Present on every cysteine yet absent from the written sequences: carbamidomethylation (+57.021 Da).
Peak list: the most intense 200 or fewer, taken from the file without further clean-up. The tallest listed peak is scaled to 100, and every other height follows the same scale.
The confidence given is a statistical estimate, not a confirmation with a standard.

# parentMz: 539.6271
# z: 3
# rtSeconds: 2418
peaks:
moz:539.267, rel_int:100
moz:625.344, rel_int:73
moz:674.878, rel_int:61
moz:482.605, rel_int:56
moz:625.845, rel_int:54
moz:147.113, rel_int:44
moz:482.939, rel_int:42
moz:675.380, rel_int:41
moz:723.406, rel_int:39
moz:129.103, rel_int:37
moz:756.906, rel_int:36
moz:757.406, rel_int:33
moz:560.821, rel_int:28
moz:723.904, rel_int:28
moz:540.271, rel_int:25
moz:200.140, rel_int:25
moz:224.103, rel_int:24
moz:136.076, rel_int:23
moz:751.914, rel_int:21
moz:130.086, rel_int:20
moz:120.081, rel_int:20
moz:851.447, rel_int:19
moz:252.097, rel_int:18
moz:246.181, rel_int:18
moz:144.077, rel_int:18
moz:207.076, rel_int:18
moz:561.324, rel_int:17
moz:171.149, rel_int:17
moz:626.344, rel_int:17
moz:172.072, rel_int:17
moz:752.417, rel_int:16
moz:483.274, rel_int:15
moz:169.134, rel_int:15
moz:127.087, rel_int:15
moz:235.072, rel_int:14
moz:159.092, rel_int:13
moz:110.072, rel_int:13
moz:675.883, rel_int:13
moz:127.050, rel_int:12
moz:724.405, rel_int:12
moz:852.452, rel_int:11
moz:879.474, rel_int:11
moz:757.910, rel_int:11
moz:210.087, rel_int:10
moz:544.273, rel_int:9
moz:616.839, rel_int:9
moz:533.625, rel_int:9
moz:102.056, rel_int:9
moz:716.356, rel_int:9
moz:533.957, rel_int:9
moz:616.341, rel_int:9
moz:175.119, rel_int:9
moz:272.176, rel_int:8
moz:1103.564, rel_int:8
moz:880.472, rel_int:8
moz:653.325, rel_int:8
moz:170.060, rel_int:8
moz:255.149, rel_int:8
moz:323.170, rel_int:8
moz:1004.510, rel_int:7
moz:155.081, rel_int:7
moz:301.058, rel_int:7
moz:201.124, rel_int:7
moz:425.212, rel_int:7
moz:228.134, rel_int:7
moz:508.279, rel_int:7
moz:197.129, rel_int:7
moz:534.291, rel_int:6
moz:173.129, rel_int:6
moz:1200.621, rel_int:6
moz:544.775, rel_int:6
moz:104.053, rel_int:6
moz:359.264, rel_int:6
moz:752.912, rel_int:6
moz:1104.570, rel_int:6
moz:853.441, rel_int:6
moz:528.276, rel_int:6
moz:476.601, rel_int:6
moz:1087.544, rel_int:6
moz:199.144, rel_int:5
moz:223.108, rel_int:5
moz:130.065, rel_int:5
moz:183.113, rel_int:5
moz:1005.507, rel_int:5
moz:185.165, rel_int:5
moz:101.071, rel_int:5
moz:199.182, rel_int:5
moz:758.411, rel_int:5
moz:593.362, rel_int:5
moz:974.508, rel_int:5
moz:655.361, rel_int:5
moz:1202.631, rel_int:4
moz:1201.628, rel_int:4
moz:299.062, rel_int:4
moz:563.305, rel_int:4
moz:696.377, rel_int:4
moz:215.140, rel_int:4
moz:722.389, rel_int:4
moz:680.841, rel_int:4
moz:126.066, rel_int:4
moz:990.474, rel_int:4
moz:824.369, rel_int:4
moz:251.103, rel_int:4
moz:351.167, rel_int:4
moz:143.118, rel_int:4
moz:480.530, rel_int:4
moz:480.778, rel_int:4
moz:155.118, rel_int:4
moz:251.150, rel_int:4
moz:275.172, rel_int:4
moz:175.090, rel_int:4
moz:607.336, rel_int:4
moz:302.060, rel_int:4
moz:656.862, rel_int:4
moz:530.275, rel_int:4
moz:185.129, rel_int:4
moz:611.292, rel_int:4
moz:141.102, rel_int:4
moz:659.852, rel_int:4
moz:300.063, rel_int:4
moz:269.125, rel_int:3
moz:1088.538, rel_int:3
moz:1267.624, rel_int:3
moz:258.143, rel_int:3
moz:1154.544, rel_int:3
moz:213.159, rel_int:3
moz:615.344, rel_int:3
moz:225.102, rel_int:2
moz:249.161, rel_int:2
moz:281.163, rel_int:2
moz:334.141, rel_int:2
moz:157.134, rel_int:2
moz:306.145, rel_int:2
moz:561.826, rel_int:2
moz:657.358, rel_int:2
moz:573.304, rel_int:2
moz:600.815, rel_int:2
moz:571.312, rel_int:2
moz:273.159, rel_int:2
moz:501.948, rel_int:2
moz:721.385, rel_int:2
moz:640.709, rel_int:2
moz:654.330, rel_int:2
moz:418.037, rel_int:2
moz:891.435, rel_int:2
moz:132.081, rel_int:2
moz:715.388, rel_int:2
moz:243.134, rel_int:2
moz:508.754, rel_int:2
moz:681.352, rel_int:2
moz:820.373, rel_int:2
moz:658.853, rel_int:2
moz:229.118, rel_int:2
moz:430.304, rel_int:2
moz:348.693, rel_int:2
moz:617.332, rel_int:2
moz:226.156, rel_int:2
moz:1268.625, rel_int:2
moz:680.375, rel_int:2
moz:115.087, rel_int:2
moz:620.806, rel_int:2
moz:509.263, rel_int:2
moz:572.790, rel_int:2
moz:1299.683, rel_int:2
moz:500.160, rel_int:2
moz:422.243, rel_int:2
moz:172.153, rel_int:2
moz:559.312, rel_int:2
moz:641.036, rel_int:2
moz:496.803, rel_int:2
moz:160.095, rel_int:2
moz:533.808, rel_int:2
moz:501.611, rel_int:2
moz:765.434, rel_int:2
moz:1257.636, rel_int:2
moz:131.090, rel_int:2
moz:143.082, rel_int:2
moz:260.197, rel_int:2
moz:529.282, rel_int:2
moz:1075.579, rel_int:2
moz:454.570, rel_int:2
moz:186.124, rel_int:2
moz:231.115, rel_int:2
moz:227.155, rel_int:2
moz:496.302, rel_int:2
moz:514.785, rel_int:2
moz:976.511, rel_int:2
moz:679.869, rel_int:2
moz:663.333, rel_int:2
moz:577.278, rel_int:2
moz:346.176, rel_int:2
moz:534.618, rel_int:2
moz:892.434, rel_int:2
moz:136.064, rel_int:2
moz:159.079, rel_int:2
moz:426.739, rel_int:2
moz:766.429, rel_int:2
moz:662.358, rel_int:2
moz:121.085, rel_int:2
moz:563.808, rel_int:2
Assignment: NGPVEERLEYALVK (confident)
Calculated mass: 1615.8570 Da
Precursor error: +1.5 ppm
Intensity explained: 47%
Protein's organism: Homo sapiens
Measured neutral mass: 1615.859 Da
Residues whose order the peaks leave open: R7-E9
Annotation: 147.11 is y(1)+, 246.18 is y(2)+, 359.26 is y(3)+, 430.30 is y(4)+, 593.36 is y(5)+, 496.30 is y(8)++, 560.82 is y(9)++, 625.34 is y(10)++, 674.88 is y(11)++, 723.41 is y(12)++, 482.61 is y(12)+++, 751.91 is y(13)++, 501.61 is y(13)+++, 172.07 is b(2)+, 269.13 is b(3)+, 129.10 is y(1)-H2O+, 130.09 is y(1)-NH3+, 616.34 is y(10)-H2O++, 252.10 is b(3)-NH3+, 351.17 is b(4)-NH3+, 620.81 is b(11)-H2O++, 144.08 is a(2)+, 533.63 is parent-H2O+++, 528.28 is int EERL, 102.06 is imm E, 136.08 is imm Y, 131.09 is y(1)-NH3+ M+1, 482.94 is y(12)+++ M+1, 483.27 is y(12)+++ M+2, 496.80 is y(8)++ M+1, 501.95 is y(13)+++ M+1, 529.28 is int EERL M+1, 533.96 is parent-H2O+++ M+1, 534.29 is parent-H2O+++ M+2, 561.32 is y(9)++ M+1, 561.83 is y(9)++ M+2, 616.84 is y(10)-H2O++ M+1, 625.85 is y(10)++ M+1, 626.34 is y(10)++ M+2, 675.38 is y(11)++ M+1, 675.88 is y(11)++ M+2, 723.90 is y(12)++ M+1, 724.41 is y(12)++ M+2, 752.42 is y(13)++ M+1, 752.91 is y(13)++ M+2

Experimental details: organism=Homo sapiens. Sample conditions: strain: HEK293T; medium: DMEM with 10% fetal calf serum and 2 mM glutamine; method: Q Exactive, HCD, label-free. Protein cleavage by trypsin. MS2 fragmentation method: HCD.